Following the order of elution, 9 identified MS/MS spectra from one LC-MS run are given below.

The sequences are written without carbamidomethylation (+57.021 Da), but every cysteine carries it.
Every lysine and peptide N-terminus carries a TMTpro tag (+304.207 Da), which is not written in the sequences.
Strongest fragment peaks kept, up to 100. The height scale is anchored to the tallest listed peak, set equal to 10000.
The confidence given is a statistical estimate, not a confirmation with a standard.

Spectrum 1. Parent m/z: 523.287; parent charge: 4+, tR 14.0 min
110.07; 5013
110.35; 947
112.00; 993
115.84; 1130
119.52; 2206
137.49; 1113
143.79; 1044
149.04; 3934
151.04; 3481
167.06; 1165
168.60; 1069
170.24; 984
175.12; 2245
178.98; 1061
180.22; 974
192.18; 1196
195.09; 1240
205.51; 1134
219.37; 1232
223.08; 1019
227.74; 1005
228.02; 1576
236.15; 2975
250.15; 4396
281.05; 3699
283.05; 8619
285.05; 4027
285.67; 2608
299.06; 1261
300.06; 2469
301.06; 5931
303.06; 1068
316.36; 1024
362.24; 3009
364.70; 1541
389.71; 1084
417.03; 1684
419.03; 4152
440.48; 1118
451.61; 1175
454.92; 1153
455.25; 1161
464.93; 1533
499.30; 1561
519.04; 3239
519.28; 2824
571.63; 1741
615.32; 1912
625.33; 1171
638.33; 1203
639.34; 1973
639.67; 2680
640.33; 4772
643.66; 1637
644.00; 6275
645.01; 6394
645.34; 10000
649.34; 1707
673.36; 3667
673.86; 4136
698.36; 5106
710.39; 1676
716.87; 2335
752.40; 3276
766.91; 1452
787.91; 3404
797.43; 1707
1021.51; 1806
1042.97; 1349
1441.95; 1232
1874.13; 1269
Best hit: GHAASPARPSRPGGPQSR, probability 90%
Formula: C81[13C]7H145N31[15N]2O26
Ion assignments: 698.36 = y7; 110.07 = immonium H; 250.15 = b2++; 673.86 = y13-NH3++ iso1; 673.36 = y13-NH3++; 787.91 = y16-NH3++; 752.40 = y15-NH3++; 519.04 = precursor-NH3++++; 362.24 = b1; 519.28 = precursor-NH3++++ iso1; 285.67 = b3++; 716.87 = y14-NH3++; 175.12 = y1; 639.34 = b17+++; 1021.51 = y10-NH3; 710.39 = b5-H2O; 499.30 = b2; 364.70 = b5++; 464.93 = b11+++; 455.25 = y13+++ iso1; 454.92 = y13+++

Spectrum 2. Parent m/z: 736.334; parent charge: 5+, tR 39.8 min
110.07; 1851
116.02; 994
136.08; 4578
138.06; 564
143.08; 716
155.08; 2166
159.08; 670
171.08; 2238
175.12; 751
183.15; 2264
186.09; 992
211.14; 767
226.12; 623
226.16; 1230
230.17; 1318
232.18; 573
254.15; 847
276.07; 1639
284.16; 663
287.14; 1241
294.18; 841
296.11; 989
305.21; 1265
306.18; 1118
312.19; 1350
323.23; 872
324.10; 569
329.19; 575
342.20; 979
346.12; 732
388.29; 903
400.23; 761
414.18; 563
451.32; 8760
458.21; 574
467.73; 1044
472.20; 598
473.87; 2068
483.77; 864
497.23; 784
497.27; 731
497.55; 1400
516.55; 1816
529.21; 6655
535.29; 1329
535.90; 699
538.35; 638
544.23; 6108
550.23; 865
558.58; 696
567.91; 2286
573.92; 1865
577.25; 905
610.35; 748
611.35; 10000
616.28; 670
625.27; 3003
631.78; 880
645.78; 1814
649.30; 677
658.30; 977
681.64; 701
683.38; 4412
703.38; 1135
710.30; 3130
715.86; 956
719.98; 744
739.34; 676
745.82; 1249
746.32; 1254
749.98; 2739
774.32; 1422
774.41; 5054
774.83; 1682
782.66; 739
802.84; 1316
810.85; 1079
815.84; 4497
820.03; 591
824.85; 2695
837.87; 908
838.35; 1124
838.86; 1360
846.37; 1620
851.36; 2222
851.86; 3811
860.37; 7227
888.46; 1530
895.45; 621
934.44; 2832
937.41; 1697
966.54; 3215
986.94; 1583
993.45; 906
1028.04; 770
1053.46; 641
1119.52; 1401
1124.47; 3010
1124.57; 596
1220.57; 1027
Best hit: CRPCDCHEAGTAPGVCDPLTGQCYCK, probability 99%
Formula: C137[13C]14H239N41[15N]4O49S6
Ion assignments: 611.35 = y2; 451.32 = y1; 860.37 = b12++; 529.21 = int(PGVCD); 774.41 = y3; 136.08 = immonium Y; 815.84 = b11-H2O++; 851.86 = b12-H2O++ iso1; 710.30 = b8++; 1124.47 = b17++; 625.27 = b14+++; 934.44 = y4; 749.98 = b17+++; 824.85 = b11++; 183.15 = int(PL-CO); 851.36 = b12-H2O++; 155.08 = int(PG); 473.87 = b8+++; 573.92 = b12+++; 110.07 = immonium H; 516.55 = b10+++; 645.78 = b7++; 937.41 = b14++; 774.83 = b10++ iso1; 276.07 = int(CD); 986.94 = b15++; 774.32 = b10++; 1119.52 = y6; 497.55 = b9+++; 312.19 = int(PLT); 305.21 = cleaved tag; 746.32 = b9++ iso1; 745.82 = b9++; 287.14 = int(TGQ); 306.18 = y2++; 467.73 = y4++; 1220.57 = y7; 186.09 = int(GQ); 296.11 = int(CY-CO); 658.30 = b15+++; 715.86 = y9++; 993.45 = b5; 577.25 = b6++; 550.23 = b11+++; 254.15 = int(PGV); 294.18 = int(PLT-H2O); 497.23 = b5++; 211.14 = int(PL); 346.12 = int(GQC); 497.27 = int(PLTGQ); 159.08 = int(GT); 226.12 = int(APG); 820.03 = b19+++; 324.10 = int(CY); 414.18 = int(PGVC)

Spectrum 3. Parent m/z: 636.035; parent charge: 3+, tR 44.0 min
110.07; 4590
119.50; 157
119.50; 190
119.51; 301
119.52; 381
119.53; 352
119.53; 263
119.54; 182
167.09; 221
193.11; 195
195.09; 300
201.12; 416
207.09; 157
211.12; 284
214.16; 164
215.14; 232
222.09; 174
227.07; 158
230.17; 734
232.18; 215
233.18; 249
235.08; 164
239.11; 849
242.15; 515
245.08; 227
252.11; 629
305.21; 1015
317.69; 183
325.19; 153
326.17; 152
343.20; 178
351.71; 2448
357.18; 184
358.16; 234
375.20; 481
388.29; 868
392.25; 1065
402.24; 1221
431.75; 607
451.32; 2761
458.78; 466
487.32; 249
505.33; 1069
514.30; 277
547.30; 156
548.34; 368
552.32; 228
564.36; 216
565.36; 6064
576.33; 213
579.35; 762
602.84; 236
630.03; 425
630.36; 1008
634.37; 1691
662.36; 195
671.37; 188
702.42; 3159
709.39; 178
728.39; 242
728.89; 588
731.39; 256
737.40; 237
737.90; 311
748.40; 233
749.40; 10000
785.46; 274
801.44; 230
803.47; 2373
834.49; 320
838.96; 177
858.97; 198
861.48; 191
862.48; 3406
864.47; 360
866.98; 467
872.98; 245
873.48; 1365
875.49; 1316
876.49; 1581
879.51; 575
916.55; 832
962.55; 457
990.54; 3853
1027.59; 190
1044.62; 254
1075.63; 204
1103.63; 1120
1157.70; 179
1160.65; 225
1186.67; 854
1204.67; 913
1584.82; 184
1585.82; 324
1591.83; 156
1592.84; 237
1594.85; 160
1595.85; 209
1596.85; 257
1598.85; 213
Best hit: SLEDLQLTHNK, probability 99%
Formula: C71[13C]14H142N18[15N]4O26
Ion assignments: 749.40 = b4; 565.36 = y2; 110.07 = immonium H; 990.54 = b6; 862.48 = b5; 702.42 = y3; 451.32 = y1; 351.71 = y3++; 803.47 = y4; 634.37 = b3; 402.24 = y4++; 1103.63 = b7; 505.33 = b2; 392.25 = b1; 305.21 = cleaved tag; 630.36 = precursor-NH3+++; 1204.67 = b8; 1186.67 = b8-H2O; 239.11 = int(TH); 916.55 = y5; 579.35 = y7++; 252.11 = int(HN); 242.15 = int(LQ); 458.78 = y5++; 962.55 = a6; 630.03 = precursor-H2O+++; 548.34 = y2-NH3; 834.49 = a5; 211.12 = int(TH-CO); 514.30 = y6-NH3++; 785.46 = y4-H2O; 731.39 = b4-H2O; 1044.62 = y6; 487.32 = b2-H2O; 728.39 = b10++; 358.16 = int(LED); 215.14 = int(LT); 245.08 = int(ED); 1075.63 = a7; 662.36 = b9-H2O++; 1027.59 = y6-NH3; 671.37 = b9++; 357.18 = int(DLQ); 1157.70 = y7; 343.20 = y3-NH3++; 214.16 = int(LQ-CO); 227.07 = int(ED-H2O)

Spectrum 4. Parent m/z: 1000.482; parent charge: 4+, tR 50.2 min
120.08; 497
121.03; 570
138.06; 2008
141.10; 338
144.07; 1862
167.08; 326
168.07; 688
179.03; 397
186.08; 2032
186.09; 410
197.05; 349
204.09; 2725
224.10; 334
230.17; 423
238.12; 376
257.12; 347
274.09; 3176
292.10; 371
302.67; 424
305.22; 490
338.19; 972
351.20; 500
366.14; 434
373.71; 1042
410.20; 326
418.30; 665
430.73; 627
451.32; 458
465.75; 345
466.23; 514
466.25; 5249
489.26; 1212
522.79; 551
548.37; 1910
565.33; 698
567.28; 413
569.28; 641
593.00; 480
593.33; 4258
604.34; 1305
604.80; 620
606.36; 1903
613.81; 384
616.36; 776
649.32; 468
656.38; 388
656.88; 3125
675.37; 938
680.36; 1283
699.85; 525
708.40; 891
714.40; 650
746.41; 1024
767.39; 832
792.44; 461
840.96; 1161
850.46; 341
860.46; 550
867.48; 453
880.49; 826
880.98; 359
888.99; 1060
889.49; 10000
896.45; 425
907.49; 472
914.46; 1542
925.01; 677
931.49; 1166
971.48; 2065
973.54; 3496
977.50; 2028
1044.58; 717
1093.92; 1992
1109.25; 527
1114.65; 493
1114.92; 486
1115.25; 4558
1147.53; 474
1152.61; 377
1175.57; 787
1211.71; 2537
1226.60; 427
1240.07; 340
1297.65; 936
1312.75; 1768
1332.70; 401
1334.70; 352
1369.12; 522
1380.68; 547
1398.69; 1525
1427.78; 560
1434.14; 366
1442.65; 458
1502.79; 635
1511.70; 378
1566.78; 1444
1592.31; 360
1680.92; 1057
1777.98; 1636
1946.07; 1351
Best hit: GGGQAANALAFGNSWQEETRPGCGATEPGDCPK, probability 90%
Formula: C156[13C]14H262N46[15N]4O57S2
Ion assignments: 977.50 = y6; 548.37 = y2; 914.46 = b8-NH3; 604.34 = b4; 489.26 = y6++; 931.49 = b8; 746.41 = b6; 675.37 = b5; 708.40 = y3; 1175.57 = b20++; 1044.58 = b9; 860.46 = b7; 1369.12 = y22++; 120.08 = immonium F; 305.22 = cleaved tag; 1442.65 = y23++; 451.32 = y1; 1511.70 = b27++; 1434.14 = y23-NH3++; 1240.07 = y19++

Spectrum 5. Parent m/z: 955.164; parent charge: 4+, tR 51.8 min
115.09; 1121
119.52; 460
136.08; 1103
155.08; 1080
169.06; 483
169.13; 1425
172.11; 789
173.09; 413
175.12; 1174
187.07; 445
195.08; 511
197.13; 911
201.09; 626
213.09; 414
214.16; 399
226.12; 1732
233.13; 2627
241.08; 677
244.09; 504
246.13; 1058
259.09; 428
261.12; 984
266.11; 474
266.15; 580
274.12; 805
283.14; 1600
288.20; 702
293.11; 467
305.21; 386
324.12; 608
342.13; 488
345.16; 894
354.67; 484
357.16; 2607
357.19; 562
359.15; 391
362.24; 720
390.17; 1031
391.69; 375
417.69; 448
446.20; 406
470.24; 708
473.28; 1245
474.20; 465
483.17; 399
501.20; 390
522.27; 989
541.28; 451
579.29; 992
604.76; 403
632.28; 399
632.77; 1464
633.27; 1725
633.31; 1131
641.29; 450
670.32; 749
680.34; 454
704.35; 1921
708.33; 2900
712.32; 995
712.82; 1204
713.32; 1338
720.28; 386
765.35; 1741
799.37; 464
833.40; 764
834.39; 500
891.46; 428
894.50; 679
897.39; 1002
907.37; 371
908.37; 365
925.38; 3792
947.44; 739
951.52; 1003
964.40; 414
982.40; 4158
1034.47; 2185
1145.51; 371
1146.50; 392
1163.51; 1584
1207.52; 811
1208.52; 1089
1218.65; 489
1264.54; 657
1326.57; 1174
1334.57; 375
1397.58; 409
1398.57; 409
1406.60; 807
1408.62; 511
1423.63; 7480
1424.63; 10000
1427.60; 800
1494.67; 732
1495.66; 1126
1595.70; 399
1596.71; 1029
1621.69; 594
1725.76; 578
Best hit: GCGEGCGPQGCPVCLAEETAPYESNEACGQLR, probability 99%
Formula: C147[13C]7H242N44[15N]2O57S5
Ion assignments: 1424.63 = y12 iso1; 1423.63 = y12; 982.40 = b7; 925.38 = b6; 708.33 = b4; 233.13 = int(PY-CO); 357.16 = int(CPV); 1034.47 = y9; 704.35 = y6; 765.35 = b5; 226.12 = int(PQ); 283.14 = int(GPQ); 1163.51 = y10; 169.13 = int(PV-CO); 713.32 = y12++ iso2; 473.28 = y4; 712.82 = y12++ iso1; 175.12 = y1; 1326.57 = y11; 633.31 = y5; 136.08 = immonium Y; 1208.52 = b9 iso1; 155.08 = int(GP); 246.13 = int(CL-CO); 390.17 = int(PYE); 897.39 = a6; 712.32 = y12++; 579.29 = b3; 522.27 = b2; 261.12 = int(PY); 197.13 = int(PV); 345.16 = int(CLA); 1207.52 = b9; 1406.60 = y12-NH3; 274.12 = int(CL); 833.40 = y7; 670.32 = int(PVCLAE); 947.44 = y8; 1494.67 = y13; 362.24 = b1; 470.24 = int(PVCL); 288.20 = y2; 241.08 = int(EE-H2O); 1264.54 = b10; 201.09 = int(AE); 244.09 = int(NE); 169.06 = int(GE-H2O); 293.11 = int(YE); 474.20 = int(CLAE); 680.34 = a4; 541.28 = int(PVCLA); 187.07 = int(GE); 259.09 = int(EE); 964.40 = b7-H2O; 173.09 = int(TA); 1595.70 = y14; 1146.50 = y10-NH3; 305.21 = cleaved tag; 720.28 = int(PYESNE); 1145.51 = y10-H2O; 907.37 = b6-H2O

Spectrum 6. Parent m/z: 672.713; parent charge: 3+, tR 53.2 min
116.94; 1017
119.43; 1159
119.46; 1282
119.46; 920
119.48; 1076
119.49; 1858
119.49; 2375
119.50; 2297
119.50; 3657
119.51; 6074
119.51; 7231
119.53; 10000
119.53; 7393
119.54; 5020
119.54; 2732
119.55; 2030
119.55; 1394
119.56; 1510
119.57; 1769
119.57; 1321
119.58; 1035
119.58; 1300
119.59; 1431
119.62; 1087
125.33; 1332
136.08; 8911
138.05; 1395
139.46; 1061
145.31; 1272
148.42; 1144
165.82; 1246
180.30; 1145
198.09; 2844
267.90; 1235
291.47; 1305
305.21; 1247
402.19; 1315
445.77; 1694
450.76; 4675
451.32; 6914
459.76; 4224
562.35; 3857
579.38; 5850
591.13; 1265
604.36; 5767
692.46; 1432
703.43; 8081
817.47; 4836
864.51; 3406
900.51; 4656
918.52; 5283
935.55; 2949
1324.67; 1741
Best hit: LGEVNTYAGDLQK, probability 99%
Formula: C77[13C]14H148N18[15N]4O28
Ion assignments: 136.08 = immonium Y; 703.43 = b4; 451.32 = y1; 579.38 = y2; 604.36 = b3; 918.52 = b6; 817.47 = b5; 900.51 = b6-H2O; 459.76 = y6-NH3++; 562.35 = y2-NH3; 864.51 = y5; 935.55 = y6; 1324.67 = b10; 692.46 = y3; 305.21 = cleaved tag

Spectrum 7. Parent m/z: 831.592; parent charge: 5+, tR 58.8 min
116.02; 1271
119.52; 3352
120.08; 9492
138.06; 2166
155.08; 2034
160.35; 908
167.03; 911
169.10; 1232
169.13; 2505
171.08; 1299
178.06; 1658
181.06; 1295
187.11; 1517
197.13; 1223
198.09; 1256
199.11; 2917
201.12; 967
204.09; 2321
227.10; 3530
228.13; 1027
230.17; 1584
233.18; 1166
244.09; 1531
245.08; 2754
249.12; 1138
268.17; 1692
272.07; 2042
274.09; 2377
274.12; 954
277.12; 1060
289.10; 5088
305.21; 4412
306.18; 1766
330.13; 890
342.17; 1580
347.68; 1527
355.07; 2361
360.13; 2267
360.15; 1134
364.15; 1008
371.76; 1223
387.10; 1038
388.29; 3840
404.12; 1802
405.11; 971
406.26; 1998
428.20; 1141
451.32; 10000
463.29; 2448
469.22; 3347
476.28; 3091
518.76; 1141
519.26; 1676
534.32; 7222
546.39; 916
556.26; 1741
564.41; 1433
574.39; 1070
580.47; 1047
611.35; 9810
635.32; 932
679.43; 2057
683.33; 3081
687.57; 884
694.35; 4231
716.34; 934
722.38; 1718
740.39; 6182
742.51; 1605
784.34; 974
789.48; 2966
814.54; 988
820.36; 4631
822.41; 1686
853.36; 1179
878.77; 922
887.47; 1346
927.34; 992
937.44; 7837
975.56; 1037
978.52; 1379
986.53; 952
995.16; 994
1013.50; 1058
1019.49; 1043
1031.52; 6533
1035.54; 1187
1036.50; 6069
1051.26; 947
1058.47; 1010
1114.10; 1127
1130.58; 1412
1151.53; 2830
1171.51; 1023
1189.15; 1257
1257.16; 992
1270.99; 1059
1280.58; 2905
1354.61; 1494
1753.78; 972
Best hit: TGACQDVDECQAIPGLCQGGNCINTVGSFECK, probability 90%
Formula: C157[13C]14H275N45[15N]4O60S5
Ion assignments: 451.32 = y1; 611.35 = y2; 120.08 = immonium F; 937.44 = b6; 534.32 = b3; 1031.52 = y6; 740.39 = y3; 1036.50 = b7; 289.10 = int(GAC); 305.21 = cleaved tag; 694.35 = b4; 1280.58 = b9; 1151.53 = b8; 463.29 = b2; 360.13 = int(ACQ); 406.26 = b1; 404.12 = int(CQD); 306.18 = y2++; 556.26 = int(PGLCQ); 722.38 = y3-H2O; 268.17 = int(IPG); 822.41 = b5; 1130.58 = y7; 887.47 = y4; 428.20 = int(PGLC); 1013.50 = y6-H2O; 1019.49 = b7-NH3; 387.10 = int(DEC-H2O); 364.15 = int(SFE); 405.11 = int(DEC); 330.13 = int(DVD)

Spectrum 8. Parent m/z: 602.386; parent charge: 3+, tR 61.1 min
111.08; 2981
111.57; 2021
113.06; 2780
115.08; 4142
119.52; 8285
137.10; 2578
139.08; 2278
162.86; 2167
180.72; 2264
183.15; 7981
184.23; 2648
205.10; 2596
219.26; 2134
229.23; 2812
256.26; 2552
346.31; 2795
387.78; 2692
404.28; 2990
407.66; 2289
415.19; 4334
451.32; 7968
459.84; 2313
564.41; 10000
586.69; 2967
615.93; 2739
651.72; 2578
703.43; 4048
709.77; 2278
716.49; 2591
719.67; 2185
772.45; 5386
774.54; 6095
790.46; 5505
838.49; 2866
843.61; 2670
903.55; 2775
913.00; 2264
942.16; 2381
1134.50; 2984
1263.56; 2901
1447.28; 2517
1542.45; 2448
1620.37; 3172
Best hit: VIEGSLQPIIK, probability 99%
Formula: C71[13C]14H147N15[15N]4O22
Ion assignments: 564.41 = y2; 451.32 = y1; 774.54 = y4; 790.46 = b5; 772.45 = b5-H2O; 703.43 = b4; 404.28 = b1; 903.55 = b6; 387.78 = y4++

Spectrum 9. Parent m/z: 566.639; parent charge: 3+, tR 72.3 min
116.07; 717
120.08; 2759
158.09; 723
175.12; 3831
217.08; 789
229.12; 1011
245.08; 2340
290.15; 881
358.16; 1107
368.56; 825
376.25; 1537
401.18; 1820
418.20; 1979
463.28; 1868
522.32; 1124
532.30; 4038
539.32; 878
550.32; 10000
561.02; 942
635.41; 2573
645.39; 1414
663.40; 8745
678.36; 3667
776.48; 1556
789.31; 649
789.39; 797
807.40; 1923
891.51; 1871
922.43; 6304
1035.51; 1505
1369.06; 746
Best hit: ASSIIDELFQDR, probability 99%
Formula: C68[13C]7H121N17[15N]2O25
Ion assignments: 550.32 = b3; 663.40 = b4; 922.43 = y7; 532.30 = b3-H2O; 175.12 = y1; 678.36 = y5; 120.08 = immonium F; 635.41 = a4; 245.08 = int(DE); 418.20 = y3; 807.40 = y6; 891.51 = b6; 463.28 = b2; 401.18 = y3-NH3; 776.48 = b5; 376.25 = b1; 1035.51 = y8; 645.39 = b4-H2O; 522.32 = a3; 358.16 = int(IDE); 229.12 = int(ID); 290.15 = y2; 789.39 = y6-H2O; 217.08 = int(DE-CO); 158.09 = y1-NH3

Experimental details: Derived from Homo sapiens. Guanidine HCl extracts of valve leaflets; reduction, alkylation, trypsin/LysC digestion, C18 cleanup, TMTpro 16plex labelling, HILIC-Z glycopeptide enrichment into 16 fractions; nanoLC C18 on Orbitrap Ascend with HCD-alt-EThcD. Conditions of this sample: material: aortic valve leaflet; extract: guanidine HCl extract, glycopeptide enriched (HILIC-Z); multiplexed groups: control valve, noncalcified and calcified regions of diseased valve, pooled reference. Enzymatic digestion was performed using trypsin. Instrument: Orbitrap Ascend, HCD.